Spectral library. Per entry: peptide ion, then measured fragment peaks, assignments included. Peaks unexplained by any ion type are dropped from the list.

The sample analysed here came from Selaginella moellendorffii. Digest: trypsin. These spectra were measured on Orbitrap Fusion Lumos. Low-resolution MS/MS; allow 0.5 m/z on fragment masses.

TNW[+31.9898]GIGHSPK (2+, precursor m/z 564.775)
331.3 | 0.066 = y3
514.5 | 0.115 = y9^2
525.4 | 0.244 = y5
555.6 | 1.000 = prec-H2O^2
695.6 | 0.107 = y7
798.5 | 0.074 = b7
885.6 | 0.071 = b8
Confidence: probable, 90%